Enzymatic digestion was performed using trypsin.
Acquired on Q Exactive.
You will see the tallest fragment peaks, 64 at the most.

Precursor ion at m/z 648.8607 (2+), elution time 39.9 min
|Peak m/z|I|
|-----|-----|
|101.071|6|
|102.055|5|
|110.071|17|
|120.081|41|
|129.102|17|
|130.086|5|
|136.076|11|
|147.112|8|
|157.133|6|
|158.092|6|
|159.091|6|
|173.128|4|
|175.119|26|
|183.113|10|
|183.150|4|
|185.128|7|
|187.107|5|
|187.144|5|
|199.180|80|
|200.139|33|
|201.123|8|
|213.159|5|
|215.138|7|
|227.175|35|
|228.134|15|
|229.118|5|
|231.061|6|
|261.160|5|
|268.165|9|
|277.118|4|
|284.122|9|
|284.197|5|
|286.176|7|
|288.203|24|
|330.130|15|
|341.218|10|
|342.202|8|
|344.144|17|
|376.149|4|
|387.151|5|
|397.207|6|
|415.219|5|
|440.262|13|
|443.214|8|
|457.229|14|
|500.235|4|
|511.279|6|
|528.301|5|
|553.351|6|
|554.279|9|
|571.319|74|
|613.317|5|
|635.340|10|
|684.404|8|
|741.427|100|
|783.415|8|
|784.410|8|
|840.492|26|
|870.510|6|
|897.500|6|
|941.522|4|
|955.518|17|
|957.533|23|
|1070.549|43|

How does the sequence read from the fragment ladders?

Precursor at m/z 648.8607 and 2+, hence neutral mass 1295.707 Da.

y series | from C-terminus | start H2O + H+ (19.018):
y1 175.119: +156.101 = R
y2 288.203: +113.084 = L/I
y(n) 571.319: +283.116 = a gap (could be P + W, in either order)
y(n) 684.404: +113.085 = L/I
y(n) 741.427: +57.023 = G
y(n) 840.492: +99.065 = V
y(n) 955.518: +115.026 = D
y(n) 1070.549: +115.031 = D
Remainder from the last y ion to MH+: 226.17 = possibly L/I + L/I

b series, N-terminal end first, starting from the mass of a proton (1.007):
b2 227.175: +226.168 = possibly L/I + L/I
b3 342.202: +115.027 = D
b4 457.229: +115.027 = D
b(n) 613.317: +156.088 = a gap (could be R, or G + V, in either order)

Together the steps give [gap 226.168]DDVGL[gap 283.116]LR, with each open stretch written as its mass. L = Leu or Ile.

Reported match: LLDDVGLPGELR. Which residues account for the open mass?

- LL: calculated 226.168, observed 226.168
- PGE: calculated 283.117, observed 283.116
Its calculated mass is 1295.709 Da, and the precursor gives 1295.707.

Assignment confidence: 0.99
Peak assignments: 741.43 (y7); 199.18 (a2); 571.32 (y5); 1070.55 (y10); 227.18 (b2); 840.49 (y8); 175.12 (y1); 288.20 (y2); 955.52 (y9); 344.14 (LDD internal); 330.13 (DDV internal); 457.23 (b4); 268.17 (GLP internal); 284.12 (PGE internal); 443.21 (LDDV internal); 684.40 (y6); 342.20 (b3); 201.12 (LD-28 internal); 397.21 (LPGE internal); 231.06 (DD internal); 158.09 (y1-17); 387.15 (DDVG internal); 102.06 (E immonium); 229.12 (LD internal); 613.32 (b6)